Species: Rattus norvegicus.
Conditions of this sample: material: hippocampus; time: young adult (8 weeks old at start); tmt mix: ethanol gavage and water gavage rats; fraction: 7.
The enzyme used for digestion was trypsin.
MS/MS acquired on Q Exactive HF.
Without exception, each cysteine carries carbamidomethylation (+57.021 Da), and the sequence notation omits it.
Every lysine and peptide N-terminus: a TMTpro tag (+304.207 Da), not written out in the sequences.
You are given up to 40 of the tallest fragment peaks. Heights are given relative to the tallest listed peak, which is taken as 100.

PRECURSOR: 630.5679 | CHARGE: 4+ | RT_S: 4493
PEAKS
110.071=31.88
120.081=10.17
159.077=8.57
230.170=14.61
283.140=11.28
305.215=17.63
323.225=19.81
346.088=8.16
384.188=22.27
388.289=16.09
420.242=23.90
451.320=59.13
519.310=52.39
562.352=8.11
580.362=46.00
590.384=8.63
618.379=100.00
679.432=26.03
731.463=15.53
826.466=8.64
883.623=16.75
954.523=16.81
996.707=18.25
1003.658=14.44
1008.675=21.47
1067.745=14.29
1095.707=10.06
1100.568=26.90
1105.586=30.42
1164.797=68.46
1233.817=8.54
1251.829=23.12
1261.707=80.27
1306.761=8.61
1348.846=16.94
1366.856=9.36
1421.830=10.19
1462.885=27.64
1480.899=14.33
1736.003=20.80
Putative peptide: DVVIQDDDVECTM(ox)VEK - 0.99
Formula: C93[13C]14H177N21[15N]4O39S2; Monoisotopic mass: 2518.2428 Da; Precursor mass error: -0.1 ppm; Explained intensity: 39%; Backbone bonds with an ion: 8 of 15; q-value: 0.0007; Observed mass: 2518.242 Da; Residues whose order the peaks leave open: Q5-T12
Ion assignments:
* 618.379 = b3
* 451.320 = y1
* 519.310 = b2
* 580.362 = y2
* 679.432 = y3
* 420.242 = b1
* 305.215 = tag ion
* 731.463 = b4
* 826.466 = y4
* 590.384 = a3
* 346.088 = DDD internal
* 562.352 = y2-H2O